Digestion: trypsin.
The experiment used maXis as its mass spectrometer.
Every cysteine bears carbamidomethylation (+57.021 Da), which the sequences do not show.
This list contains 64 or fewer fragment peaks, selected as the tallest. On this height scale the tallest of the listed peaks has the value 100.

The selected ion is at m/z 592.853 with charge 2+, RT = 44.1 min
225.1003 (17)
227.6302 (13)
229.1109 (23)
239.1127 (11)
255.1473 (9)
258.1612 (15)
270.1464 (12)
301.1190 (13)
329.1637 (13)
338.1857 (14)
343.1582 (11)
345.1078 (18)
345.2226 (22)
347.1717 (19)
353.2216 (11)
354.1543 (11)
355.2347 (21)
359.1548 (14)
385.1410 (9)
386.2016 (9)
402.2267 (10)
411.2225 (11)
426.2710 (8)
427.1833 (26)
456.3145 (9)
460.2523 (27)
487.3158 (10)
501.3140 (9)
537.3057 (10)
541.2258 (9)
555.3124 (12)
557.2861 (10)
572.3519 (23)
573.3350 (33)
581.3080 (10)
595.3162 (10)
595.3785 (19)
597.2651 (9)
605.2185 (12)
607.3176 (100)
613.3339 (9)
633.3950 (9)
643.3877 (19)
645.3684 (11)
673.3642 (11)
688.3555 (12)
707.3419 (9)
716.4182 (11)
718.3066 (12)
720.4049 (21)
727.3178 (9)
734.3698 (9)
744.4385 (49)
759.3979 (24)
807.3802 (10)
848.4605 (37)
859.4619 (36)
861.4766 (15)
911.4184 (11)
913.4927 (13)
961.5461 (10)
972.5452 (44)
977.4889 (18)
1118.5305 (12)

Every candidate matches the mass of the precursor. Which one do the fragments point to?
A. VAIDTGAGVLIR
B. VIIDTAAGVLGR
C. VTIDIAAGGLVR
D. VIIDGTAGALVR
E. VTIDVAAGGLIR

Answer: B, VIIDTAAGVLGR. Matched ions (b and y): 1 for A, 7 for B, 3 for C, 3 for D and 0 for E.

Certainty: 99%
Ions assigned: 345.22 is y3; 501.31 is y5; 572.35 is y6; 643.39 is y7; 744.44 is y8; 859.46 is y9; 972.55 is y10